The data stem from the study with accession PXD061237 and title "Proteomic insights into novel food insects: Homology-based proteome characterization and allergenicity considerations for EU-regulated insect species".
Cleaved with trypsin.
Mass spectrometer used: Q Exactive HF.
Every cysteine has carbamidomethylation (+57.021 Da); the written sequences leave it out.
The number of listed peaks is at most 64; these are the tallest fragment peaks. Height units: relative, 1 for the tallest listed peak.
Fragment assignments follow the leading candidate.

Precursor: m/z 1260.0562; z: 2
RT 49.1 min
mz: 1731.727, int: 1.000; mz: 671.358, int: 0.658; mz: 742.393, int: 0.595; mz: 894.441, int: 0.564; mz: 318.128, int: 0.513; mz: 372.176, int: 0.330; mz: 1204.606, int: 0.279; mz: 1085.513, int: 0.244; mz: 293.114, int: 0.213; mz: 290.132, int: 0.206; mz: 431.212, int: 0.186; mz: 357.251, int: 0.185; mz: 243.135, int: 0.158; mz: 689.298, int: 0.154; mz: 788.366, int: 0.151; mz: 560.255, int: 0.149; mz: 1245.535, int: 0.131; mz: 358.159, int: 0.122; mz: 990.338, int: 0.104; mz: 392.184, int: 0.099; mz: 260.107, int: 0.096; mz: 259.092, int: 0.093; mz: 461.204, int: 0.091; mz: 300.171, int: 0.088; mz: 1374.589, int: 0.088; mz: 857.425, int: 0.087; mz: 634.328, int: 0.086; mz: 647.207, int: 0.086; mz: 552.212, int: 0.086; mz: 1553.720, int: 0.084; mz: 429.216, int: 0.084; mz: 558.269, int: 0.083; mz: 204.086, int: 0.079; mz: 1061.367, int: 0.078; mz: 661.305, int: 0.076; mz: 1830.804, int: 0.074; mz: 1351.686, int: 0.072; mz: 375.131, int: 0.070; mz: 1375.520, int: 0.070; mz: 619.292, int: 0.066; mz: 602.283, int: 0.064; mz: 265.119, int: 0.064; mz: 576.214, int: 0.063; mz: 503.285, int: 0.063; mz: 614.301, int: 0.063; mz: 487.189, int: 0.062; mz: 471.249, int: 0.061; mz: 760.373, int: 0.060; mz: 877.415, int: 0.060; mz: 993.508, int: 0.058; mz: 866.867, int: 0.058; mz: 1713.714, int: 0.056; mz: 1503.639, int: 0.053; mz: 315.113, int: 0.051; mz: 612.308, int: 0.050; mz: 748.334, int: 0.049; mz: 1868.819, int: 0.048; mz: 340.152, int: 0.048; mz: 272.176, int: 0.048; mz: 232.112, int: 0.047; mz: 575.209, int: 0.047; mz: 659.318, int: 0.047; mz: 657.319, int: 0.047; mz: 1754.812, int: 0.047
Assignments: 503.285: y4 | 634.328: y5 | 894.441: y7 | 993.508: y8 | 1204.606: y10 | 1351.686: y11 | 1553.720: y13 | 877.415: y15++ | 1868.819: y16 | 293.114: b2 | 392.184: b3 | 552.212: b4 | 265.119: a2
Best match: YEVCVDAESDFPNVPYMNLEK, high, 99%
Elemental formula: C111H163N25O38S2
Error: -2.1 ppm
Share of listed intensity explained: 20%
Observed mass: 2518.098 Da
Order not fixed by the main ion series: Y1-E2, A7-E8, S9-D10, P12-N13, P15-Y16, N18-K21